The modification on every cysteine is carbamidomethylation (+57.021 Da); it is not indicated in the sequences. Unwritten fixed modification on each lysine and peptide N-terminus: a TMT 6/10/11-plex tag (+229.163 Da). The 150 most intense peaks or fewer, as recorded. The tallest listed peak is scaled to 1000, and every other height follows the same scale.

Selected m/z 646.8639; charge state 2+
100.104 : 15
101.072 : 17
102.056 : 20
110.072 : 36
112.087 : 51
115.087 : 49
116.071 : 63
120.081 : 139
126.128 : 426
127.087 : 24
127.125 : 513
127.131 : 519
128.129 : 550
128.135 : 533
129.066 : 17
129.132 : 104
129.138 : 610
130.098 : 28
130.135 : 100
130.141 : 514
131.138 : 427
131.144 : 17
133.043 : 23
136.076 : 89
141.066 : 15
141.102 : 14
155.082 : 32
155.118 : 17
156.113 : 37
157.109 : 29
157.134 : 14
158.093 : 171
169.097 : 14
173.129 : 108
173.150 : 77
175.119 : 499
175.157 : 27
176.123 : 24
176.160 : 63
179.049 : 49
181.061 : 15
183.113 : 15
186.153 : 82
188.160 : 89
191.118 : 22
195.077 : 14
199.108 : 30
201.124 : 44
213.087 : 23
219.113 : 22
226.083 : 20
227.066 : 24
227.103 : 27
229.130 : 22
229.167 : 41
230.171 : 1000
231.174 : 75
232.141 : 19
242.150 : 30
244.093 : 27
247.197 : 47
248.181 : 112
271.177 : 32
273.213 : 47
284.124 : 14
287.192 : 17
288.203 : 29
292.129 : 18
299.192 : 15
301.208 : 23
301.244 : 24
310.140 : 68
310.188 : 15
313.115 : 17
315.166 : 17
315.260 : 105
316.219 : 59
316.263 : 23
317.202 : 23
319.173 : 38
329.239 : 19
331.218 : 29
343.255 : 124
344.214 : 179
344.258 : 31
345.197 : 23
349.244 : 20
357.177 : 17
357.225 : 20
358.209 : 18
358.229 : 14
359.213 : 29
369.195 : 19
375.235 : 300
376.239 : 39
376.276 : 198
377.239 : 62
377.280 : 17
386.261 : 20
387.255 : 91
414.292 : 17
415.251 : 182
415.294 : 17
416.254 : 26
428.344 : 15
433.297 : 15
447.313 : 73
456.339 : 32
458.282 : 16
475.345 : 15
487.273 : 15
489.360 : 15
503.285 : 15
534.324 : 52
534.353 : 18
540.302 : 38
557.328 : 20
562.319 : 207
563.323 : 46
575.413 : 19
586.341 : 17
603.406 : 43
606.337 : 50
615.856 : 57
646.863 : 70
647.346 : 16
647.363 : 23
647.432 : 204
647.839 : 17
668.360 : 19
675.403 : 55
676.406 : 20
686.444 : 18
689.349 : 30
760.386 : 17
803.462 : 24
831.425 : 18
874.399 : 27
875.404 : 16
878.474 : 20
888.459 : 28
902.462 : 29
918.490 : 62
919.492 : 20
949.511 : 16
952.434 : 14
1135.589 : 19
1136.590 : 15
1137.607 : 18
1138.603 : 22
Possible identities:
1) NAFLQDSLR (99%)
Modified residues: only the fixed ones | Molecular formula: C54[13C]4H94N15[15N]O17 | Mass error: +3.5 ppm | Share of listed intensity explained: 68% | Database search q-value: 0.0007 | Measured neutral mass: 1291.713 Da | Order not shown by the fragments: none
Annotation: 175.12 y1 +R | 288.20 y2 +L | 375.24 y3 +S | 878.47 y7 | 949.51 y8 +A | 344.21 b1 +N | 415.25 b2 +A | 562.32 b3 +F | 675.40 b4 +L | 803.46 b5 +Q | 918.49 b6 +D | 157.11 y1-H2O | 158.09 y1-NH3 | 271.18 y2-NH3 | 357.23 y3-H2O | 358.21 y3-NH3 | 316.22 a1 | 387.26 a2 | 534.32 a3 | 646.86 p++ | 357.18 int(LQD) | 101.07 imm(Q) | 112.09 imm(R-NH3) | 120.08 imm(F) | 230.17 tag ion | 126.13 tag reporter | 127.13 tag reporter | 127.13 tag reporter | 128.13 tag reporter | 128.14 tag reporter | 129.13 tag reporter | 129.14 tag reporter | 130.14 tag reporter | 130.14 tag reporter | 131.14 tag reporter | 131.14 tag reporter | 176.12 y1 M+1 | 231.17 tag ion M+1 | 376.24 y3 M+1 | 416.25 b2 M+1 | 563.32 b3 M+1 | 647.36 p++ M+1 | 676.41 b4 M+1 | 919.49 b6 M+1

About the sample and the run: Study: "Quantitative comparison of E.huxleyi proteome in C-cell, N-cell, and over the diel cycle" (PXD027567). The biological source of the sample is Emiliania huxleyi. Cells sonicated in SDS buffer, FASP/on-filter tryptic digest, TMT labelling, C18 desalting; nanoLC (EASY-nLC 1000, C18, 4 h gradient) on Q Exactive HF. Protease for the digest: trypsin. Measured on Q Exactive HF (HCD).